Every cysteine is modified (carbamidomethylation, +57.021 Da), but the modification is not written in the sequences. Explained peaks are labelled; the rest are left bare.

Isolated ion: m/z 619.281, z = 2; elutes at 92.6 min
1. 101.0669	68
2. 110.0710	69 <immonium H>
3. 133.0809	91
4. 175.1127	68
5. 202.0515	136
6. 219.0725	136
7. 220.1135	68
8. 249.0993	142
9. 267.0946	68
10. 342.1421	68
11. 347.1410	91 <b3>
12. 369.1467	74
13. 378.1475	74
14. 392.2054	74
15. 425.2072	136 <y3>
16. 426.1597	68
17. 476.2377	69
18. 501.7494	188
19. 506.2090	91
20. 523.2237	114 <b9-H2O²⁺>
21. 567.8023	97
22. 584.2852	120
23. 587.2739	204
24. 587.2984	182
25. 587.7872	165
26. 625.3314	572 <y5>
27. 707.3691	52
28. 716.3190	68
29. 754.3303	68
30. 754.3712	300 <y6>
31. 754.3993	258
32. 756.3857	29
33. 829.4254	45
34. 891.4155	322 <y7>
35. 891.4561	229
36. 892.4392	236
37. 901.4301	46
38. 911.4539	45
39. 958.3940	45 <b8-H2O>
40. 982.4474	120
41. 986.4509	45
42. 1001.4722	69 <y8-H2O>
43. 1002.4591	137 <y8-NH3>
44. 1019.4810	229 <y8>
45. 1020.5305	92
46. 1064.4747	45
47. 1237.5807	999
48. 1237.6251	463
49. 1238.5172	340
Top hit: AM[+15.9949]QHESLYSR 99%
Elemental formula: C51H80N16O18S; Calculated mass: 1236.5557 Da; Cleavages seen: 5 of 9; Protein match: Urease accessory protein UreF (ureF, Q09065); Position in protein: 241-250; Organism: Helicobacter pylori; Stretches of unproven order: A1-M2, S6-L7, Y8-R10

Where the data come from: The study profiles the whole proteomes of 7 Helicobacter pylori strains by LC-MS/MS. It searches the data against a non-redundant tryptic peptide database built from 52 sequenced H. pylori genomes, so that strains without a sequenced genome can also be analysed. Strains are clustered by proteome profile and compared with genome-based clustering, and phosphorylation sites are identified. Enzyme: trypsin.